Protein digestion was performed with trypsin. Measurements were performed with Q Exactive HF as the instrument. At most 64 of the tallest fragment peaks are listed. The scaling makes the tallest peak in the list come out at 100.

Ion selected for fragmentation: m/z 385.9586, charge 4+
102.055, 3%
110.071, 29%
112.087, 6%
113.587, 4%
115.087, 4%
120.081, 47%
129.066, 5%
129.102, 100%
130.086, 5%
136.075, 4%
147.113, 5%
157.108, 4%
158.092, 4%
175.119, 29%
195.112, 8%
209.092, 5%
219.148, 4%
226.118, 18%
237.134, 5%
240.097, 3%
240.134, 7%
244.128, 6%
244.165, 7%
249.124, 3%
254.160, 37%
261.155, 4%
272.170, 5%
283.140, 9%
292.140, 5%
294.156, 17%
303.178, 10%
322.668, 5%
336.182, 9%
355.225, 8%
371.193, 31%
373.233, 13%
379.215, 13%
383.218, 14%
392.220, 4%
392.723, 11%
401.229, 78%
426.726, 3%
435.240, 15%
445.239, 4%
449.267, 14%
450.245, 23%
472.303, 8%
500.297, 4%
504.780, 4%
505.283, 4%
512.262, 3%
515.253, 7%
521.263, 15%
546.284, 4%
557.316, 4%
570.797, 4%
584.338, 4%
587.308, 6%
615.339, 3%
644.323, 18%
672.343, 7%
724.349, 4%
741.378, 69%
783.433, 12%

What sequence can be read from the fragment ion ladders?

The precursor ion (m/z 385.9586, charge 4+) has a neutral mass of 1539.805 Da.

y series, C-terminal residue first, counted from water plus a proton (19.018):
y1 175.119: +156.101 = R
y2 303.178: +128.059 = Q
y3 450.245: +147.067 = F
y4 587.308: +137.063 = H
y5 644.323: +57.015 = G
y6 741.378: +97.055 = P
Subtracting the last y ion from MH+: 799.43 = a stretch that the mass alone does not identify

b ladder (N-terminus first), start = proton (1.007):
b2 254.160: +253.153 = a gap that could be P + R
b3 401.229: +147.069 = F
b4 500.297: +99.068 = V
b5 557.316: +57.019 = G
b6 672.343: +115.027 = D

From b 672.343, y 741.378 and the neutral mass: 128.10 = K

From these steps alone: <gap 253.153>FVGDKPGHFQR.

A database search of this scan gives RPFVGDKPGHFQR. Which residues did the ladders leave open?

253.153: RP, 253.154 by calculation
Total: 1539.806 Da calculated, 1539.805 Da from the precursor.

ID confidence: 0.99
Identified fragments:
175.119 y1
303.178 y2
450.245 y3
587.308 y4
294.156 y4++
644.323 y5
322.668 y5++
741.378 y6
371.193 y6++
435.240 y7++
521.263 y9++
570.797 y10++
254.160 b2
401.229 b3
500.297 b4
557.316 b5
672.343 b6
546.284 b10++
157.108 y1-H2O
158.092 y1-NH3
724.349 y6-NH3
426.726 y7-NH3++
512.262 y9-H2O++
237.134 b2-NH3
383.218 b3-H2O
373.233 a3
472.303 a4
244.128 internal DK
292.140 internal PGH
110.071 H immonium
112.087 R-NH3 immonium
120.081 F immonium